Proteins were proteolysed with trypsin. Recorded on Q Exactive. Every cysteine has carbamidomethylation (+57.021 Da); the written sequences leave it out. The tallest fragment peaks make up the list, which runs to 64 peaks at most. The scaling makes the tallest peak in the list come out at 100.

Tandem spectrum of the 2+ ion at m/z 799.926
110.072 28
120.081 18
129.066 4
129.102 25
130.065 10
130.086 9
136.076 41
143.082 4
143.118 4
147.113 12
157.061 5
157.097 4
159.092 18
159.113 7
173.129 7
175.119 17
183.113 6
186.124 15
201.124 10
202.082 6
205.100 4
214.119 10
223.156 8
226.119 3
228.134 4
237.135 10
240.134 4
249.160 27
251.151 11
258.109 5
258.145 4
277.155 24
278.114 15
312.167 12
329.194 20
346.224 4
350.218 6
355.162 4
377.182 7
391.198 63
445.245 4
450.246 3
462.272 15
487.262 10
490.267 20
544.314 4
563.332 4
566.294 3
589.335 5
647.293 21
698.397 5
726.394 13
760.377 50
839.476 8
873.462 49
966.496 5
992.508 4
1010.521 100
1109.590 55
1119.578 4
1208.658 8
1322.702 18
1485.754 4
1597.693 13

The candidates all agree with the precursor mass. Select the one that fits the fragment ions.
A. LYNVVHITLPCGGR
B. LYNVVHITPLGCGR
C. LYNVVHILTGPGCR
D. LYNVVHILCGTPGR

Option D. Number of matched b and y ions: 14 for A, 14 for B, 15 for C and 17 for D.

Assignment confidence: high
Matched peaks:
m/z 110.072: immonium H
m/z 136.076: immonium Y
m/z 175.119: y1
m/z 186.124: internal-NV-CO
m/z 214.119: internal-NV
m/z 223.156: internal-HI-CO
m/z 237.135: internal-VH
m/z 249.160: a2
m/z 251.151: internal-HI
m/z 277.155: b2
m/z 278.114: internal-YN
m/z 312.167: y3-NH3
m/z 329.194: y3
m/z 350.218: internal-VHI
m/z 377.182: internal-YNV
m/z 391.198: b3
m/z 450.246: internal-NVVH
m/z 462.272: a4
m/z 487.262: y5
m/z 490.267: b4
m/z 589.335: b5
m/z 647.293: y6
m/z 698.397: a6
m/z 726.394: b6
m/z 760.377: y7
m/z 839.476: b7
m/z 873.462: y8
m/z 992.508: y9-H2O
m/z 1010.521: y9
m/z 1109.590: y10
m/z 1208.658: y11
m/z 1322.702: y12
m/z 1485.754: y13